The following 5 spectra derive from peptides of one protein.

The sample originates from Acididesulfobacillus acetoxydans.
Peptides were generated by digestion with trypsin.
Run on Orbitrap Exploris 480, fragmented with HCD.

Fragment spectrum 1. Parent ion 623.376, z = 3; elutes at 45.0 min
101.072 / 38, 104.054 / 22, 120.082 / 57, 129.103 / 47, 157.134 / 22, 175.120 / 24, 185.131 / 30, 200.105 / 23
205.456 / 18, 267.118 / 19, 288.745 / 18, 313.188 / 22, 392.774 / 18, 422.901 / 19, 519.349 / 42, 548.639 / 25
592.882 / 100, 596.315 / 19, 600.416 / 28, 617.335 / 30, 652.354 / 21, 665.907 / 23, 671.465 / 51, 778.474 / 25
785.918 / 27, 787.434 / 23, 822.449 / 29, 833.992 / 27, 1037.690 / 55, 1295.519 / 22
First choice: IAQEEIFGPVLALIKAR [0.99]
Peak labels:
y(11)(2+): 592.882
imm F: 120.082
y(10): 1037.690
y(6): 671.465
y(10)(2+): 519.349
imm Q: 101.072
b(2): 185.131
y(5): 600.416
y(15)-17(2+): 833.992
y(14)(2+): 778.474
y(1): 175.120
int. AQ: 200.105
b(3): 313.188
a(2): 157.134
y(7)(2+): 392.774

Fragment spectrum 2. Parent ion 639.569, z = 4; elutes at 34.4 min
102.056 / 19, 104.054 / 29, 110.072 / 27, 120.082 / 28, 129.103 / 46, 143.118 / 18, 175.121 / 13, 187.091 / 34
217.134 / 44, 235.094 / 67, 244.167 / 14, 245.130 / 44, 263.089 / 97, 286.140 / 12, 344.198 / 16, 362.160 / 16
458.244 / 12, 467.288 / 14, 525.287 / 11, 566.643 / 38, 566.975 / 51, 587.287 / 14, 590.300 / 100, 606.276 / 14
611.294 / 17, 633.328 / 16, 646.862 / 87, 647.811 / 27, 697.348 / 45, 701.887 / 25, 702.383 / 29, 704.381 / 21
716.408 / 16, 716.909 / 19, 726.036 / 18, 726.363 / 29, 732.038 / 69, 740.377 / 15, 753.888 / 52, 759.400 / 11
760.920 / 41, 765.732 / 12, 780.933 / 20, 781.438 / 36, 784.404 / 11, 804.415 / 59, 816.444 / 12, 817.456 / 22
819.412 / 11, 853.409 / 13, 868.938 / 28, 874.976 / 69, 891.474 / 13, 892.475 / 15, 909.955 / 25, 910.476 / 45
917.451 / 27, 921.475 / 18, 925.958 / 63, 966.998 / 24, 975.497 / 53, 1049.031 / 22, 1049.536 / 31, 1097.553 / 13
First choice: MMVPFVNETLVDFRQESNRDK [0.99]
Peak labels:
y(9)(2+): 590.300
b(2): 263.089
y(18)(3+): 732.038
a(2): 235.094
y(15)(2+): 925.958
y(13)(2+): 804.415
y(16)(2+): 975.497
y(12)(2+): 753.888
y(1)-18: 129.103
y(11)(2+): 697.348
int. PF: 245.130
int. PF-28: 217.134
y(17)(2+)+i: 1049.536
imm M: 104.054
imm F: 120.082
y(14)(2+): 868.938
y(10)(2+): 647.811
y(15)-17(2+): 917.451
y(17)(2+): 1049.031
imm E: 102.056
int. VPF: 344.198
b(3): 362.160
int. PFVNE: 587.287
b(5): 606.276
y(18)(2+): 1097.553
int. PFVN: 458.244

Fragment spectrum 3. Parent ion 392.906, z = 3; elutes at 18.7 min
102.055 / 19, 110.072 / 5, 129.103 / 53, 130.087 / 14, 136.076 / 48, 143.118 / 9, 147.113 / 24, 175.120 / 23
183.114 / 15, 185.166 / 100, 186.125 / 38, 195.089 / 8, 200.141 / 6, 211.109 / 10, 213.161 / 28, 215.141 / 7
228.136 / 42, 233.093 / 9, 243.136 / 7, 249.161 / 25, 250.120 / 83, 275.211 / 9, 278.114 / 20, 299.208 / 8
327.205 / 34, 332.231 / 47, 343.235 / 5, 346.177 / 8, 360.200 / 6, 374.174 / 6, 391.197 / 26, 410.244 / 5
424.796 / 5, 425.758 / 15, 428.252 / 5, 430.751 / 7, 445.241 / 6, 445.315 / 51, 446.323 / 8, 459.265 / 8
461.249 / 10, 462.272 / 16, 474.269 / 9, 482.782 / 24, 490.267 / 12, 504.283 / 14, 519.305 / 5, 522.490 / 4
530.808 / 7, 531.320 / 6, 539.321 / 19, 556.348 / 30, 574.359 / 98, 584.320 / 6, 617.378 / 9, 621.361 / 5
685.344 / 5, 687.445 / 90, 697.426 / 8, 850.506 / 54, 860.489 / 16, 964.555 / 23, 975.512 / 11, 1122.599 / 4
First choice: VLNYIEIGKK [0.99]
Peak labels:
a(2): 185.166
y(5): 574.359
y(6): 687.445
int. NY-28: 250.120
y(7): 850.506
y(1)-18: 129.103
y(4): 445.315
imm Y: 136.076
y(3): 332.231
int. LN: 228.136
int. GK: 186.125
b(3): 327.205
y(5)-18: 556.348
b(2): 213.161
int. LNY: 391.197
y(1): 147.113
y(8)(2+): 482.782
y(8): 964.555
int. NY: 278.114
y(9)(2+): 539.321
imm E: 102.055
a(4): 462.272
y(7)(2+): 425.758
int. LNYI: 504.283
y(1)-17: 130.087
b(4): 490.267
y(2): 275.211
y(8)-17(2+): 474.269
a(3): 299.208
y(9)-17(2+): 530.808
int. IE-28: 215.141
int. IE: 243.136
int. LN-28: 200.141
int. EIGK: 428.252

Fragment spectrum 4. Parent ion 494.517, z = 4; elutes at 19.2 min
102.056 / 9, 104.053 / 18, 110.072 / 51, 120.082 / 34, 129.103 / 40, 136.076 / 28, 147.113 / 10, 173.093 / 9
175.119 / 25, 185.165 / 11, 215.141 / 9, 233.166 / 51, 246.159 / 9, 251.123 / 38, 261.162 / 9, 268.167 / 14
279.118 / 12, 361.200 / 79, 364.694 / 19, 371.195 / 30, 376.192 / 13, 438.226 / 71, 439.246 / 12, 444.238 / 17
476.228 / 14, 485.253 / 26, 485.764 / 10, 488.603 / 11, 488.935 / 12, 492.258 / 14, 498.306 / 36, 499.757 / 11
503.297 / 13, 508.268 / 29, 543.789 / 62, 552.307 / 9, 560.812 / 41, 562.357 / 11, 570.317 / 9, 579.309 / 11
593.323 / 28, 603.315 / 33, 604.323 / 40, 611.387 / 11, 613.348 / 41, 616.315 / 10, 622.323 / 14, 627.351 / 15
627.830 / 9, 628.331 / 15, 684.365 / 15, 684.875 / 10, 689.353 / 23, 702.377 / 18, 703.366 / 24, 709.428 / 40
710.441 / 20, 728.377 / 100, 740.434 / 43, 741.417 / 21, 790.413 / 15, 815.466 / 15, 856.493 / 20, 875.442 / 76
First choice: KNEVVGYVAQAGRAEVER [0.99]
Peak labels:
y(10)(2+): 543.789
y(5): 603.315
y(9)(2+): 508.268
imm Y: 136.076
y(11)(2+): 593.323
y(1): 175.119
y(13)(2+): 703.366
y(8)(2+): 444.238
b(7): 790.413
b(6): 627.351
y(9)-17(2+): 499.757
y(17)(3+): 616.315
b(5)-18: 552.307
imm E: 102.056
b(5): 570.317

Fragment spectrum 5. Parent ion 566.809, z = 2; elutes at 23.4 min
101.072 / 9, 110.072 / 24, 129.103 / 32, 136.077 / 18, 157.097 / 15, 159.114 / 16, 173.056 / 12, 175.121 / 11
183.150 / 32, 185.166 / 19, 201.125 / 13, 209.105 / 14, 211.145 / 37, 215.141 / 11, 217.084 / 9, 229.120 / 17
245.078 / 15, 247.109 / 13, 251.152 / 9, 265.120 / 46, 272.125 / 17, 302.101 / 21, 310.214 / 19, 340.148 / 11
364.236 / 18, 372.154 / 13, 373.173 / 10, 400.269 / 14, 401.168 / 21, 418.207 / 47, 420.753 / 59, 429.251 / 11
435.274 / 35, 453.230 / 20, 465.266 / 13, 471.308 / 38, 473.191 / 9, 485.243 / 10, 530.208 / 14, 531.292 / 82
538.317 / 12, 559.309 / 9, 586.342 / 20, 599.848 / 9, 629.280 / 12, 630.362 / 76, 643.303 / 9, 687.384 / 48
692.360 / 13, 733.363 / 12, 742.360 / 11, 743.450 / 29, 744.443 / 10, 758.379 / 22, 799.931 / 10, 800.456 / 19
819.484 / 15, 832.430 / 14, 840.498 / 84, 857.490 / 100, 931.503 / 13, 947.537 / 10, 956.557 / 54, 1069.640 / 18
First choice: EYPLVIGGER [0.99]
Peak labels:
y(8): 840.498
y(5): 531.292
y(6): 630.362
y(8)(2+): 420.753
y(4): 418.207
a(2): 265.120
y(7): 743.450
int. PLV: 310.214
imm Y: 136.077
b(3)-18: 372.154
y(1): 175.121
b(4)-18: 485.243

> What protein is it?
L-glutamate gamma-semialdehyde dehydrogenase (DEACI_1914, A0A8S0X513).

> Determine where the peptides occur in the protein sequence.
MMVPFVNETLVDFRQESNRDK (1-21), EYPLVIGGER (36-45), KNEVVGYVAQAGRAEVER (60-77), VLNYIEIGKK (370-379), IAQEEIFGPVLALIKAR (411-427).

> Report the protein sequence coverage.
Coverage = 76/514 residues = 15%.